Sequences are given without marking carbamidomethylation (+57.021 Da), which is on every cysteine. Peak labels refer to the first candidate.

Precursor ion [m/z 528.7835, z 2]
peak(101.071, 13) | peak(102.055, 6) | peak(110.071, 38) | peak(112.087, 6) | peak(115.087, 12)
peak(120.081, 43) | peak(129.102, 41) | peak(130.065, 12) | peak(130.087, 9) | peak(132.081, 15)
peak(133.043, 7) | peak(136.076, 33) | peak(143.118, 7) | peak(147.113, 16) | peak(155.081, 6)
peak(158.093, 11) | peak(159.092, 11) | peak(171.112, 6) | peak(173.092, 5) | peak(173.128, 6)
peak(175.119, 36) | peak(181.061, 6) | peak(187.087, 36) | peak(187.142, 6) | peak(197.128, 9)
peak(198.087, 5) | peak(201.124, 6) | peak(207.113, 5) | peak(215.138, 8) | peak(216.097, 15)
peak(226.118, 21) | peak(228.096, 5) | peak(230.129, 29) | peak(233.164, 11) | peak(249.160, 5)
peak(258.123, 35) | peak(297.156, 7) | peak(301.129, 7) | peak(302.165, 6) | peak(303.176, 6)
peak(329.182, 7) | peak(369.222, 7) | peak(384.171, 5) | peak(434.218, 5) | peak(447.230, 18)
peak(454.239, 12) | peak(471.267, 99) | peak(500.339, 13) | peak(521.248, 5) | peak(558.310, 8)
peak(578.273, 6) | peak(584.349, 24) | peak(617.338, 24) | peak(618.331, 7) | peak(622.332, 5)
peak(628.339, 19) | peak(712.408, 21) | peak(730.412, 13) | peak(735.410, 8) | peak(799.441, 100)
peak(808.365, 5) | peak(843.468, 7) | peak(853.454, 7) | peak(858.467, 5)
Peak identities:
175.119,y1
471.267,y5
584.349,y6
712.408,y7
799.441,y8
258.123,b2
158.093,y1-NH3
454.239,y5-NH3
230.129,a2
226.118,int(PGA)
297.156,int(PGAA)
329.182,int(SQL)
101.071,immonium Q
112.087,immonium R-NH3
159.092,immonium W
Assignment: AWSQLPGAAR
Chance of being right: 0.99
Chemical formula: C47H73N15O13
Precursor mass error: +1.2 ppm
Explained intensity: 43%
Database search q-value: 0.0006
Organism: Mus musculus

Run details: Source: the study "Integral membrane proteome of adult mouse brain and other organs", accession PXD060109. Sampled organism(s): Mus musculus. The sample: genotype: wild type; material: spleen; extract: integral membrane fraction (carbonate-extracted); time: adult. Proteins were subjected to digestion with trypsin.